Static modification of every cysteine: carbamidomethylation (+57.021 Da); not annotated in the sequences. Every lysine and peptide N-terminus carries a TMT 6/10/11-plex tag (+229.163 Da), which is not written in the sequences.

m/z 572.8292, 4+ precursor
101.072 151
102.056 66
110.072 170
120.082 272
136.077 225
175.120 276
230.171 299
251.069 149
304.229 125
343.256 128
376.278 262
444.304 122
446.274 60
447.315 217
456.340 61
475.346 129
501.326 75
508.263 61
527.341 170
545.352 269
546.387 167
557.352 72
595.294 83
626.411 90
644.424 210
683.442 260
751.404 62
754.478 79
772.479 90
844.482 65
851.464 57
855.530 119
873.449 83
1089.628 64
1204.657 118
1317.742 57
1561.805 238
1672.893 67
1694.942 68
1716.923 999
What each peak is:
mz,ion
447.315,y2
546.387,y3
683.442,y4
754.478,y5
855.530,y6
1089.628,y8
1204.657,y9
1317.742,y10
343.256,b1
444.304,b2
545.352,b3
644.424,b4
772.479,b5
527.341,b3-H2O
626.411,b4-H2O
101.072,immonium Q
110.072,immonium H
136.077,immonium Y
230.171,tag ion
Putative peptide: ITTVQQAIDYATAHVKA - 0.99
Chemical formula: C97[13C]8H172N24[15N]2O30
Mass error: -2.8 ppm
Source protein: Acyl carrier protein (acpP, Q0K8M2)
Observed mass: 2287.288 Da
Residues the ladder does not order: Q6-A7, Y10-A11, K16-A17

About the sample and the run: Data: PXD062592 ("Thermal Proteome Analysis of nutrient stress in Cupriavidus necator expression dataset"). The sample was taken from Cupriavidus necator H16. Proteins were digested with trypsin. Recorded on Q Exactive. Where isotope peaks gave a fragment's charge, it was converted to its singly charged m/z.